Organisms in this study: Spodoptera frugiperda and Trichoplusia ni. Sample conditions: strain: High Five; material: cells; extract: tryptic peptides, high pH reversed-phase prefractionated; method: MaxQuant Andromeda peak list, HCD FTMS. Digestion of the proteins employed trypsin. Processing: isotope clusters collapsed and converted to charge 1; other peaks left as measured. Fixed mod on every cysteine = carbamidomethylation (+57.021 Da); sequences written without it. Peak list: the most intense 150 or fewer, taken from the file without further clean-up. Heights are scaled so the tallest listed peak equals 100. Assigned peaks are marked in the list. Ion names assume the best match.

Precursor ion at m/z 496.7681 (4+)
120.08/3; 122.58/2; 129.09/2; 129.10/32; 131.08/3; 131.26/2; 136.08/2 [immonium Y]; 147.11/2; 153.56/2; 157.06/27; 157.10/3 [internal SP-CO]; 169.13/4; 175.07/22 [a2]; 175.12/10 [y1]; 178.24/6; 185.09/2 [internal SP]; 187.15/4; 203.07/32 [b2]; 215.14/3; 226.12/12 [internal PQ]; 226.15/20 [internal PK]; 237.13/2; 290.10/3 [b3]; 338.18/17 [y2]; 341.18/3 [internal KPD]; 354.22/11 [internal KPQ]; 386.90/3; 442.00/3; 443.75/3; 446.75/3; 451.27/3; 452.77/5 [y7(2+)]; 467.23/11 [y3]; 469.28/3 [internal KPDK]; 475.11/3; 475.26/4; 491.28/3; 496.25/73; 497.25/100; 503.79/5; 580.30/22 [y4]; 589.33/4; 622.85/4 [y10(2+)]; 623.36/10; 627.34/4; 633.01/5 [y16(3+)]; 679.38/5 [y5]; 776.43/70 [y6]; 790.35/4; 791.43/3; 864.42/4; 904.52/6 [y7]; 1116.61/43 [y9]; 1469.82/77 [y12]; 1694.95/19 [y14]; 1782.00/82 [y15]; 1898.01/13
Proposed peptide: SDSPKPQKPDKPVLEYR
Certainty: 99%
Modified residues: none
Elemental formula: C88H142N24O28
Precursor mass error: +0.4 ppm
Matched intensity: 59%
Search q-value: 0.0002
Protein: Polymerase delta-interacting protein 3-like (LOC113506096, A0A7E5WV90)
Taxon: Trichoplusia ni
Residues the ladder does not order: P4-K5, P6-Q7, P9-D10